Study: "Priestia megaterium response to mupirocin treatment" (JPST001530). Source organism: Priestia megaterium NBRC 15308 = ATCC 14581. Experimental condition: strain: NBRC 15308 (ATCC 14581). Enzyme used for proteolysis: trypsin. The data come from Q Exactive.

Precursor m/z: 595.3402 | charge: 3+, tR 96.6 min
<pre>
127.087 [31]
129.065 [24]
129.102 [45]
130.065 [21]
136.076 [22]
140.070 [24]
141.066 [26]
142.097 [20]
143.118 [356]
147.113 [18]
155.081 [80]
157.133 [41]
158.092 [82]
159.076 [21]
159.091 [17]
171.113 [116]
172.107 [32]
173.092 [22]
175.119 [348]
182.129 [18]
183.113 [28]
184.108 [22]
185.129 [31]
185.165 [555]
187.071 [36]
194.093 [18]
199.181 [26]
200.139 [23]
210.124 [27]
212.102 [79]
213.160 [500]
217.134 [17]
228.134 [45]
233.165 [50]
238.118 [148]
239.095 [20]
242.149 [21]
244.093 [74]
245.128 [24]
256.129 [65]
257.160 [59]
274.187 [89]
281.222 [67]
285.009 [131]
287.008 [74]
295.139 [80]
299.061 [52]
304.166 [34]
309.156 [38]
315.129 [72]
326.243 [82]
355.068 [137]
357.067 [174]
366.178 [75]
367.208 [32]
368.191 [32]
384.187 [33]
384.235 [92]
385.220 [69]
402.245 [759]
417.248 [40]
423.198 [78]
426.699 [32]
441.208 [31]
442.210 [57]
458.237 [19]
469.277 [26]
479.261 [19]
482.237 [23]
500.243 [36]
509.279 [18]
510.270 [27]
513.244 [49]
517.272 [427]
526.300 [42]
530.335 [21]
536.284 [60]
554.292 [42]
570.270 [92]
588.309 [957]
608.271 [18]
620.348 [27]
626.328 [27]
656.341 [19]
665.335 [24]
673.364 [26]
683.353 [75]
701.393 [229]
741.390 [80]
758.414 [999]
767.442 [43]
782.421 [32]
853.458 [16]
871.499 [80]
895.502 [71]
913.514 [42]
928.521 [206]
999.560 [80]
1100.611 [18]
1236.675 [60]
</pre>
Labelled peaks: y1 at 175.119; y2 at 274.187; y3 at 402.245; y4 at 517.272; y5 at 588.309; y6 at 701.393; y7 at 758.414; y8 at 871.499; y9 at 928.521; y10 at 999.560; y11 at 1100.611; b2 at 213.160; b3 at 326.243; b5 at 530.335; b10 at 913.514; y1-NH3 at 158.092; y2-NH3 at 257.160; y3-H2O at 384.235; y3-NH3 at 385.220; y4-NH3 at 500.243; y7-NH3 at 741.390; y13-H2O at 1236.675; b8-H2O at 767.442; b10-H2O at 895.502; a2 at 185.165; int GP-CO at 127.087; int AG at 129.065; int GT-H2O at 141.066; int GI-CO at 143.118; int GP at 155.081; int IA-CO at 157.133; int GT at 159.076; int GI at 171.113; int TA at 173.092; int IA at 185.129; int AD at 187.071; int QV-CO at 200.139; int GPG at 212.102; int QV at 228.134; int PGT-H2O at 238.118; int AGI at 242.149; int DQ at 244.093; int PGT at 256.129; int ADQ at 315.129; int PGTAG at 384.187
Proposed peptide: VLIFGPGTAGIGIADQVR
Est. probability: 0.99
Modified residues: none
Molecular formula: C81H134N22O23
Error: -0.3 ppm
Intensity explained: 76%
Protein: malate dehydrogenase (oxaloacetate-decarboxylating) (BG04_4361, A0A0B6AWL7)
Organism: Priestia megaterium
Observed mass: 1782.999 Da